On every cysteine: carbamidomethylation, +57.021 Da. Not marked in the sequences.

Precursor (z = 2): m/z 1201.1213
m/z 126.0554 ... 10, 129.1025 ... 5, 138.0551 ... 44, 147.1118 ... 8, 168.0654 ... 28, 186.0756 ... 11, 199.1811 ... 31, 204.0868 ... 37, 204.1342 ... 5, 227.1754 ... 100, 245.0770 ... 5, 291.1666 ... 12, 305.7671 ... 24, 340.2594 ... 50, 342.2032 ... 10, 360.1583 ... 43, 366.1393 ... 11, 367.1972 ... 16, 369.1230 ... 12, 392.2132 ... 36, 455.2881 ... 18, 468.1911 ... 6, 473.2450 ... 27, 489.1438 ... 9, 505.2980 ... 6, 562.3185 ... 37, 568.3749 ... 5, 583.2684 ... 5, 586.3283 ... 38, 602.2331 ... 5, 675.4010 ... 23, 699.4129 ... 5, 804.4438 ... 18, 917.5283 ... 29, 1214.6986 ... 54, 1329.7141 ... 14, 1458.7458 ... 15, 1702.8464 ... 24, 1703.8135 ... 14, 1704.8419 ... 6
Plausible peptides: {"ILLMDLN(deam)EEDPTVLELGITGSK": 0.95}
Mods: deamidation on N7 | Precursor error: -2.7 ppm | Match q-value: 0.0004 | Organism: Homo sapiens | Observed mass: 2400.228 Da
Peak identities: 129.1025 (y1-18), 147.1118 (y1), 199.1811 (a2), 227.1754 (b2), 245.0770 (int N(deam)E), 291.1666 (y3), 340.2594 (b3), 342.2032 (int VLE), 360.1583 (int LMD), 392.2132 (y4), 455.2881 (int VLEL), 473.2450 (int LLMD), 489.1438 (int N(deam)EED), 505.2980 (y5), 562.3185 (y6), 586.3283 (b5), 675.4010 (y7), 699.4129 (b6), 804.4438 (y8), 917.5283 (y9), 1214.6986 (y12), 1329.7141 (y13), 1702.8464 (y16)

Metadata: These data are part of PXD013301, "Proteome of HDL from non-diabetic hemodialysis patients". The biological material was derived from Homo sapiens. Experimental condition: material: HDL from plasma; clinical group: healthy control (potential kidney donor). The digesting enzyme was trypsin. These spectra were measured on Q Exactive.